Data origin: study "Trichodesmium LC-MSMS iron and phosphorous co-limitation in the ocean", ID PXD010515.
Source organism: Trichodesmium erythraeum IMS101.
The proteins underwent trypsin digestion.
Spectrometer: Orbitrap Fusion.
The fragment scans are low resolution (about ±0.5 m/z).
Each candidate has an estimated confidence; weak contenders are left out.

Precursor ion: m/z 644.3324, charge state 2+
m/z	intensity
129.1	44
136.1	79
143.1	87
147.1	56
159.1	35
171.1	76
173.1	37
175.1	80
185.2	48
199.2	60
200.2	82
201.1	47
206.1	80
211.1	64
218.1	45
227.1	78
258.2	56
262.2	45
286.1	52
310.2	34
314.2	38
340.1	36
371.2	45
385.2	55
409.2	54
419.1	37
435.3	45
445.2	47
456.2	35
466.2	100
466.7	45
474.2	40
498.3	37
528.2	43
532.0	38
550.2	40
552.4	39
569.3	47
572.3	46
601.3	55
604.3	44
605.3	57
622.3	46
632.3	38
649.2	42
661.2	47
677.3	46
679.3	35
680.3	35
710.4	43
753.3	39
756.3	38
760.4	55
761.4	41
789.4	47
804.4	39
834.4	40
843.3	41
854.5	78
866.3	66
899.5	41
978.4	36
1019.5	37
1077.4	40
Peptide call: LPVLWGSGSEDK (prob. 0.90)
Modifications: none
Calculated mass: 1286.6507 Da
Bond coverage: 6 of 11
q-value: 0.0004
Organism: Trichodesmium erythraeum
Order not fixed by the main ion series: L1-P2, L4-W5, S7-E10
Marked peaks: 129.1 [y1-H2O], 147.1 [y1], 159.1 [immonium W], 211.1 [b2], 262.2 [y2], 310.2 [b3], 622.3 [y6], 679.3 [y7], 978.4 [y9], 1077.4 [y10]